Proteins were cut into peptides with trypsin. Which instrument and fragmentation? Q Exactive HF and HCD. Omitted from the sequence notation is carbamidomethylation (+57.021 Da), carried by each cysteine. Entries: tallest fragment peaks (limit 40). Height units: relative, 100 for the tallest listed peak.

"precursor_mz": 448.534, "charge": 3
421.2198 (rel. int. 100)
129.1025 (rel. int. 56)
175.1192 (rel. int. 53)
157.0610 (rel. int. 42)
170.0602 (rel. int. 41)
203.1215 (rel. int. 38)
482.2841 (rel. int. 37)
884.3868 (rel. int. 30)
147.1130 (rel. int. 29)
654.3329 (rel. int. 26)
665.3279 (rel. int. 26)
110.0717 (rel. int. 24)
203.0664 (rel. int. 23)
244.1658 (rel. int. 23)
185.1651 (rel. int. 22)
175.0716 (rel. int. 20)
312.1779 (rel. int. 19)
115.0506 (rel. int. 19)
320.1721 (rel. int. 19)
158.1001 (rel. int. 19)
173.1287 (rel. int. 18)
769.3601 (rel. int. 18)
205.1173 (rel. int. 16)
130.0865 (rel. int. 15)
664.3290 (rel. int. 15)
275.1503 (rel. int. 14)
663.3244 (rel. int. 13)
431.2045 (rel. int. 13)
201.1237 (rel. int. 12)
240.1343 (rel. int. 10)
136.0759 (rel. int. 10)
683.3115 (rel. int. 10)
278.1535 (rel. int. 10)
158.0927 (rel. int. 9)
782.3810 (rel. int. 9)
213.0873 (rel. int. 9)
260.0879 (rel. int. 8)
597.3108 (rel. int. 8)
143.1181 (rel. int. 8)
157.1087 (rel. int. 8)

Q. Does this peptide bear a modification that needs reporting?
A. No reportable modification.

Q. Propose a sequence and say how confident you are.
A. SDGSLDDGDGIHR
Reliability: 99%

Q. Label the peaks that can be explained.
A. 110.0717 H immonium; 157.1087 y1-H2O; 158.0927 y1-NH3; 175.0716 a2; 175.1192 y1; 203.0664 b2; 260.0879 b3; 312.1779 y2; 482.2841 y4; 597.3108 y5; 654.3329 y6; 769.3601 y7; 884.3868 y8

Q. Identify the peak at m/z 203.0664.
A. Peak m/z 203.0664 -> b2: the first 2 residues (SD), charge 1+.